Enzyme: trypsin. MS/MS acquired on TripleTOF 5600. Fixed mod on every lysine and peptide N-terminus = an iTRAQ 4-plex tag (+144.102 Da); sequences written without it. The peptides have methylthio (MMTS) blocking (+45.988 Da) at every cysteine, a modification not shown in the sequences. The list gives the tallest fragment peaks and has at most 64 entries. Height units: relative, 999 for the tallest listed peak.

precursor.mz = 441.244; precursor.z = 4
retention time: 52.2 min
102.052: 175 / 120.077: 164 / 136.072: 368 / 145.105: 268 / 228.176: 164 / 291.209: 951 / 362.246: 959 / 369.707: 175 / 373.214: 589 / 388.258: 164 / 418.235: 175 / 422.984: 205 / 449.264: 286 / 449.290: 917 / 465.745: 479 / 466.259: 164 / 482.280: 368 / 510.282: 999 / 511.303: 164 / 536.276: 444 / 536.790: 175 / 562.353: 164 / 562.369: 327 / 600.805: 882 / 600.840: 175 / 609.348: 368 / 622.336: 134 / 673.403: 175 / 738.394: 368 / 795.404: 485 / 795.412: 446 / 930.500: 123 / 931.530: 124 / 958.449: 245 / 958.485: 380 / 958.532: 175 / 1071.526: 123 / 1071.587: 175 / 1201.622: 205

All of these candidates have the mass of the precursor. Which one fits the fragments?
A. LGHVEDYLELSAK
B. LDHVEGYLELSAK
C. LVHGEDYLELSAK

It is B, LDHVEGYLELSAK. Number of matched b and y ions: 7 for A, 11 for B and 7 for C.

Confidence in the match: 0.99
Fragment ions: 362.25 = y2; 373.21 = b2; 449.29 = y3; 482.28 = a3; 510.28 = b3; 536.28 = b8^2; 562.37 = y4; 600.81 = b9^2; 609.35 = b4; 673.40 = y5-H2O; 738.39 = b5; 795.41 = b6; 958.49 = b7